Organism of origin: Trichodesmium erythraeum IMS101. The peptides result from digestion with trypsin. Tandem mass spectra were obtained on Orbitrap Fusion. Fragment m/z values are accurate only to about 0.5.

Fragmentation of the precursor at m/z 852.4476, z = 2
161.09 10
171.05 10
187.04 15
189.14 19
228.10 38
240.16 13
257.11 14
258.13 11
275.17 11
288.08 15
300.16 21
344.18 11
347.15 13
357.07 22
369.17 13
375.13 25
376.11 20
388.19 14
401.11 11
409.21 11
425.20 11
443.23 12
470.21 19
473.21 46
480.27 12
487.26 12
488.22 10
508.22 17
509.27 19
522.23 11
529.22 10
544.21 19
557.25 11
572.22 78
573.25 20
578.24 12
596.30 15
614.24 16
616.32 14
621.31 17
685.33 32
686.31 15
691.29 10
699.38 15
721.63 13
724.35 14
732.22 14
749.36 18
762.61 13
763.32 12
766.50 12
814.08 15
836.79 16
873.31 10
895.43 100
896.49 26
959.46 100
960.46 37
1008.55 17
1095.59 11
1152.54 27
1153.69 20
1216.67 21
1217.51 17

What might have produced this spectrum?
STGELGSIPVM(+15.99)EVIQK
How sure: high, 99%
Not ruled out: none found

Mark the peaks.
- y8, 959.46
- b3-H2O, 228.10
- y8 isotope, 960.46
- b4, 375.13
- b4-H2O, 357.07
- y11, 1216.67
- b2, 189.14
- b5-H2O, 470.21
- b7-H2O, 614.24
- y5, 616.32
- y3, 388.19
- y2-H2O, 257.11
- a4, 347.15
- y4, 487.26
- y8^2+, 480.27
- y6, 763.32
- y2, 275.17
- b5, 488.22
- b2-H2O, 171.05
- a2, 161.09